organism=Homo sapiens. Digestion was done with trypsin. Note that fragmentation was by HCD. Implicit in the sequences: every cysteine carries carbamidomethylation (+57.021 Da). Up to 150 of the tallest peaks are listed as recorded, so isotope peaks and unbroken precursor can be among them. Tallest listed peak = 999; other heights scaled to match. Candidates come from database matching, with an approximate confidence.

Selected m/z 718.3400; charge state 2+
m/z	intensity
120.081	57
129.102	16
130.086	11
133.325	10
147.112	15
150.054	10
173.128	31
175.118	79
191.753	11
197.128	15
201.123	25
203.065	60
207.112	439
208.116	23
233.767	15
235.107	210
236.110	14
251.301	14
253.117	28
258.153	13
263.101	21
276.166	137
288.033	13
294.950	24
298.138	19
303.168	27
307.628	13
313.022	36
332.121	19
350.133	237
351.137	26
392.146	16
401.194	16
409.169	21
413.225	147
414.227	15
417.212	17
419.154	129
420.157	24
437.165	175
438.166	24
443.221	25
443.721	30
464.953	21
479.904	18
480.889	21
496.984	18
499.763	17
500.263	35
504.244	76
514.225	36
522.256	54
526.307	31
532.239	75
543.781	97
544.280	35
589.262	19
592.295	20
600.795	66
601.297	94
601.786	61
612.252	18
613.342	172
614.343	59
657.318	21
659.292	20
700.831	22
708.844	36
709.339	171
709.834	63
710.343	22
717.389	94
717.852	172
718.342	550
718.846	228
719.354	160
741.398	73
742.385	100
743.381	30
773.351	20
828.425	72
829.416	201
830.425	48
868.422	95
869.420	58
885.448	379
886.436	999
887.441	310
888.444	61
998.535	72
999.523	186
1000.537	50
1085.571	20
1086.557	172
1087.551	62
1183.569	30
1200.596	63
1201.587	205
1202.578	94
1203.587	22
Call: SFDSLGSQ[Deamidated]SLHTR - firm
Chemical formula: C60H94N18O23 | Theoretical neutral mass: 1434.6739 Da | Precursor error: -5.9 ppm | Intensity explained: 76% | Protein match: Rho guanine nucleotide exchange factor 7 (ARHGEF7, Q14155) | Residues: 153-165
Matched peaks: immonium F 120.081, internal-SL-CO 173.128, y(1) 175.118, internal-SL 201.123, internal-DS 203.065, a(2) 207.112, a(2) iso1 208.116, b(2) 235.107, b(2) iso1 236.110, y(2)-H2O 258.153, internal-FD 263.101, y(2) 276.166, b(3)-H2O 332.121, b(3) 350.133, b(3) iso1 351.137, a(4) 409.169, y(3) 413.225, y(3) iso1 414.227, b(4)-H2O 419.154, b(4)-H2O iso1 420.157, b(4) 437.165, b(4) iso1 438.166, y(8)^2+ 443.721, y(9)^2+ 500.263, y(4) 526.307, b(5)-H2O 532.239, y(10)^2+ 543.781, y(10)^2+ iso1 544.280, b(6)-H2O 589.262, y(11)-H2O^2+ 592.295, y(11)^2+ 601.297, y(5) 613.342, y(5) iso1 614.343, prec-H2O^2+ 709.339, prec-H2O^2+ iso1 709.834, prec^2+ 718.342, prec^2+ iso1 718.846, prec^2+ iso2 719.354, y(6) 742.385, y(7) 829.416, y(7) iso1 830.425, y(8)-H2O 868.422, y(8)-H2O iso1 869.420, y(8) 886.436, y(8) iso1 887.441, y(8) iso2 888.444, y(9) 999.523, y(10) 1086.557, y(10) iso1 1087.551, y(11)-H2O 1183.569, y(11) 1201.587